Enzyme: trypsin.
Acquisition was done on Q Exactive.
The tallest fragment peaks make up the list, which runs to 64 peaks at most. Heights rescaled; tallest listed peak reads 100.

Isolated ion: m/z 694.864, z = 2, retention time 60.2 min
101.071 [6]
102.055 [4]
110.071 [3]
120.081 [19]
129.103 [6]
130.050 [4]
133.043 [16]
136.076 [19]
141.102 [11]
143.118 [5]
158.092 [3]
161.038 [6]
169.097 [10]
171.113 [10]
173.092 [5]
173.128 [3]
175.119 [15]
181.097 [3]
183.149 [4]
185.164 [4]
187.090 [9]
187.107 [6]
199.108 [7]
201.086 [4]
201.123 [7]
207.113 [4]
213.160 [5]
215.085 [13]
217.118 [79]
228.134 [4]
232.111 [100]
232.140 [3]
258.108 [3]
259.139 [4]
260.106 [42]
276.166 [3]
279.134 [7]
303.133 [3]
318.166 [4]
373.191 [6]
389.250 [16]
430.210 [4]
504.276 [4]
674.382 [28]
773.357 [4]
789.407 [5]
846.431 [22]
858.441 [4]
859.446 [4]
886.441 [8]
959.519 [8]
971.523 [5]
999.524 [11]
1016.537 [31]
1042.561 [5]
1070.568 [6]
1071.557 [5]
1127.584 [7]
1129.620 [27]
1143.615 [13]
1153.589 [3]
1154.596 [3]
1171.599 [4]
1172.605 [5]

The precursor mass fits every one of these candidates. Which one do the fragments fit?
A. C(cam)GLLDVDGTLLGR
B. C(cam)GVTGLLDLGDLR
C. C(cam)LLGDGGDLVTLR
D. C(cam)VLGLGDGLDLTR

It's D: C(cam)VLGLGDGLDLTR.

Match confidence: firm
Interpreted peaks:
175.119  y1 +R
276.166  y2 +T
389.250  y3 +L
504.276  y4 +D
674.382  y6 +GL
789.407  y7 +D
846.431  y8 +G
959.519  y9 +L
1016.537  y10 +G
1129.620  y11 +L
260.106  b2 +C(cam)V
373.191  b3 +L
430.210  b4 +G
158.092  y1-NH3
259.139  y2-NH3
133.043  a1
232.111  a2
143.118  internal-LG-CO
171.113  internal-LG
185.164  internal-VL-CO
213.160  internal-VL
228.134  internal-GLG